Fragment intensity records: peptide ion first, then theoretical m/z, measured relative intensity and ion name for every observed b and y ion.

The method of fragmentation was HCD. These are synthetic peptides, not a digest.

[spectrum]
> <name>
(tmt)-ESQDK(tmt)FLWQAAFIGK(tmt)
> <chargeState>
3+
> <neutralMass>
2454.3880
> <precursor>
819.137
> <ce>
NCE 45
  359.213 36 [b1]
  376.276 33 [y1]
  433.297 100 [y2]
  446.245 18 [b2]
  523.798 41 [b5(2+)]
  546.381 43 [y3]
  574.303 15 [b3]
  597.332 60 [b6(2+)]
  631.877 4 [y9(2+)]
  653.874 47 [b7(2+)]
  689.330 93 [b4]
  693.450 29 [y4]
  746.914 21 [b8(2+)]
  764.487 25 [y5]
  810.943 27 [b9(2+)]
  835.524 21 [y6]
  846.461 12 [b10(2+)]
  881.980 2 [b11(2+)]
  963.582 6 [y7]
  1046.588 13 [b5]
  1193.657 11 [b6]
  1306.741 7 [b7]
  1492.820 2 [b8]

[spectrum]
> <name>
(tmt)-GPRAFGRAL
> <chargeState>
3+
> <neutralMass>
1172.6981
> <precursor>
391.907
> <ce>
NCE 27
  132.102 31 [y1]
  203.139 18 [y2]
  270.676 89 [b3(2+)]
  282.169 19 [y5(2+)]
  287.192 65 [b1]
  306.195 11 [b4(2+)]
  317.687 6 [y6(2+)]
  379.729 20 [b5(2+)]
  408.240 23 [b6(2+)]
  416.262 100 [y4]
  444.264 15 [y8(2+)]
  563.330 83 [y5]
  634.367 75 [y6]

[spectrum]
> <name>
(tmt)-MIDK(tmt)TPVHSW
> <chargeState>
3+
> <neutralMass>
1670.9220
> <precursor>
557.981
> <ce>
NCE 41
  205.097 22 [y1]
  292.129 14 [y2]
  361.211 18 [b1]
  429.188 6 [y3]
  473.793 43 [b4(2+)]
  474.295 27 [b2]
  524.317 100 [b5(2+)]
  572.844 14 [b6(2+)]
  589.322 41 [b3]
  622.378 58 [b7(2+)]
  690.907 2 [b8(2+)]
  946.580 3 [b4]
  1047.627 4 [b5]

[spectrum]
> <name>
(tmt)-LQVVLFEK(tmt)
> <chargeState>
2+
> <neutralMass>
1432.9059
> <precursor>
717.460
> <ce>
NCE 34
  343.254 100 [b1]
  376.276 75 [y1]
  471.313 97 [b2]
  505.318 40 [y2]
  570.381 84 [b3]
  652.387 70 [y3]
  669.450 84 [b4]
  765.471 72 [y4]
  782.534 54 [b5]
  864.539 59 [y5]
  929.602 17 [b6]
  963.608 28 [y6]
  1058.645 17 [b7]
  1091.666 30 [y7]

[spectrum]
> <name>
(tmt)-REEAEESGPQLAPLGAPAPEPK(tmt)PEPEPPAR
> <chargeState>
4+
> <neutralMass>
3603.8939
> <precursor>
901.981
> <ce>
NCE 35
  172.108 2 [y3(2+)]
  175.119 6 [y1]
  322.682 2 [b3(2+)]
  343.209 1 [y3]
  422.722 6 [b5(2+)]
  440.262 57 [y4]
  487.243 9 [b6(2+)]
  515.314 2 [b2]
  530.759 6 [b7(2+)]
  559.270 20 [b8(2+)]
  607.796 20 [b9(2+)]
  625.359 1 [y9(2+)]
  644.357 4 [b3]
  666.357 21 [y6]
  671.825 100 [b10(2+)]
  673.885 38 [y10(2+)]
  715.394 4 [b4]
  728.367 29 [b11(2+)]
  738.406 1 [y11(2+)]
  763.886 22 [b12(2+)]
  786.933 35 [y12(2+)]
  795.400 1 [y7]
  812.412 1 [b13(2+)]
  822.451 6 [y13(2+)]
  844.436 5 [b5]
  868.954 1 [b14(2+)]
  870.978 35 [y14(2+)]
  892.452 21 [y8]
  897.465 3 [b15(2+)]
  906.496 6 [y15(2+)]
  932.984 1 [b16(2+)]
  935.007 11 [y16(2+)]
  973.479 9 [b6]
  991.549 4 [y17(2+)]
  1040.075 17 [y18(2+)]
  1060.511 5 [b7]
  1075.594 6 [y19(2+)]
  1117.532 17 [b8]
  1249.710 1 [y9]
  1342.644 11 [b10]
  1346.763 18 [y10]
  1455.728 4 [b11]
  1475.806 2 [y11]
  1526.765 8 [b12]
  1572.858 15 [y12]
  1643.895 3 [y13]
  1740.948 11 [y14]
  1869.007 2 [y16]

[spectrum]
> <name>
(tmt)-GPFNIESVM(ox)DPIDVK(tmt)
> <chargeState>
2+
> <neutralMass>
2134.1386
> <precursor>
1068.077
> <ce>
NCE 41
  287.192 39 [b1]
  376.276 66 [y1]
  384.244 7 [b2]
  475.344 100 [y2]
  531.313 18 [b3]
  590.371 25 [y3]
  645.356 69 [b4]
  703.455 3 [y4]
  758.440 19 [b5]
  800.508 56 [y5]
  887.482 25 [b6]
  915.535 4 [y6]
  974.514 16 [b7]
  1073.583 6 [b8]

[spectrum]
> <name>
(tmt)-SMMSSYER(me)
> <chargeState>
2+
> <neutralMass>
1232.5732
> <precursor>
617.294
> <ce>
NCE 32
  189.135 100 [y1]
  317.202 18 [b1]
  318.177 1 [y2]
  448.243 13 [b2]
  481.241 2 [y3]
  568.273 5 [y4]
  579.283 15 [b3]
  655.305 9 [y5]
  666.315 10 [b4]
  753.347 28 [b5]
  786.345 9 [y6]
  916.411 19 [b6]
  917.386 18 [y7]
  1045.453 45 [b7]

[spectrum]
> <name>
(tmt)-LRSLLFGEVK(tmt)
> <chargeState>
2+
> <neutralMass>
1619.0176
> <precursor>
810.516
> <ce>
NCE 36
  343.254 22 [b1]
  376.276 100 [y1]
  475.344 47 [y2]
  480.316 1 [b6(2+)]
  499.355 21 [b2]
  573.348 9 [b8(2+)]
  586.387 8 [b3]
  604.387 5 [y3]
  622.882 5 [b9(2+)]
  639.393 9 [y9(2+)]
  661.408 25 [y4]
  699.471 7 [b4]
  808.477 23 [y5]
  812.556 8 [b5]
  921.561 13 [y6]
  959.624 8 [b6]
  1016.645 6 [b7]
  1034.645 11 [y7]
  1121.677 24 [y8]
  1145.688 39 [b8]
  1244.756 15 [b9]
  1277.778 3 [y9]

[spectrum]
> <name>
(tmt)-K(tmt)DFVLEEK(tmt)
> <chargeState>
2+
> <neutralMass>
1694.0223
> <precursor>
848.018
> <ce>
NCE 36
  376.276 62 [y1]
  474.800 5 [b4(2+)]
  505.318 49 [y2]
  531.342 5 [b5(2+)]
  587.428 37 [b1]
  595.863 8 [b6(2+)]
  634.361 28 [y3]
  660.384 8 [b7(2+)]
  702.455 100 [b2]
  747.445 37 [y4]
  846.513 17 [y5]
  849.523 30 [b3]
  948.592 46 [b4]
  993.582 65 [y6]
  1061.676 33 [b5]
  1108.609 37 [y7]
  1190.719 43 [b6]
  1319.761 31 [b7]

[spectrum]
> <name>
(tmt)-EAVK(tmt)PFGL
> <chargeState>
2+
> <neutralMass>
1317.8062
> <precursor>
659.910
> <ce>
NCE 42
  189.123 4 [y2]
  336.192 6 [y3]
  359.213 73 [b1]
  430.250 100 [b2]
  433.245 25 [y4]
  443.792 57 [b4(2+)]
  492.318 7 [b5(2+)]
  529.318 77 [b3]
  565.852 14 [b6(2+)]
  594.363 7 [b7(2+)]
  790.502 26 [y5]
  886.576 4 [b4]
  889.571 6 [y6]
  960.608 9 [y7]